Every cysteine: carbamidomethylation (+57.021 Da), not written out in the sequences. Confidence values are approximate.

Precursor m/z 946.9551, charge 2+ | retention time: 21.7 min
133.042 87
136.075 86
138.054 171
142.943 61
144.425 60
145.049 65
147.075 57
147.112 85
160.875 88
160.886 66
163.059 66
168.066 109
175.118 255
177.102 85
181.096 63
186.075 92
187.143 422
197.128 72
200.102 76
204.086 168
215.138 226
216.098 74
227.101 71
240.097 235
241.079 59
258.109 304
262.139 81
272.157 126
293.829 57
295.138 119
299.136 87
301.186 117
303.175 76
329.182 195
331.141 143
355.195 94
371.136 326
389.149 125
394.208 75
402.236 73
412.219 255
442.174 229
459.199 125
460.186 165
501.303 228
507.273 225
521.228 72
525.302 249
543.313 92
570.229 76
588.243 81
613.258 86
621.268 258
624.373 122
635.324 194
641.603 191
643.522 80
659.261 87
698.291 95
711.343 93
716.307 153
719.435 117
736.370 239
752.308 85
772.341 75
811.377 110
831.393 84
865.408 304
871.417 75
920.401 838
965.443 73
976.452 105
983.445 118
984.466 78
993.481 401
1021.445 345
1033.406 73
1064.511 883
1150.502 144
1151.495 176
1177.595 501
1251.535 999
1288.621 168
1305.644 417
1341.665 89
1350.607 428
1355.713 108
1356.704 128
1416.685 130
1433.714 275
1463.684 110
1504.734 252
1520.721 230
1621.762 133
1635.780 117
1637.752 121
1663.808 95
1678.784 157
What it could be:
1. EQMAQQLAQETQGFQR, probable
Mods: none
Molecular formula: C78H125N25O28S
Calculated monoisotopic mass: 1891.8847 Da
Precursor error: +5.8 ppm
Matched intensity: 40%
Bonds covered: 13 of 15
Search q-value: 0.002
Protein match: Plectin (PLEC, A0A8I3N0L9)
Protein positions: 2430-2445
Organism: Canis lupus
Observed mass: 1891.896 Da
Annotated peaks: y1 at 175.118, b2-18 at 240.097, b2-17 at 241.079, b2 at 258.109, y2 at 303.175, QMA internal at 331.141, b3-18 at 371.136, b3 at 389.149, b4-18 at 442.174, QMAQ internal at 459.199, b4 at 460.186, y4 at 507.273, b5-18 at 570.229, b5 at 588.243, y5 at 635.324, b6-18 at 698.291, b6 at 716.307, y6 at 736.370, b7-18 at 811.377, y7 at 865.408, y8-17 at 976.452, y8 at 993.481, y9 at 1064.511, y10 at 1177.595, y11-17 at 1288.621, y11 at 1305.644, y12-17 at 1416.685, y12 at 1433.714, y13 at 1504.734, y14 at 1635.780

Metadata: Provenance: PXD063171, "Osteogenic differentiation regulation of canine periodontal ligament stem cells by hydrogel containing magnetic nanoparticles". The sample was obtained from Canis lupus lupus. Recorded for this sample: material: periodontal ligament stem cells. The digest was prepared with trypsin. Analysis was carried out on Q Exactive.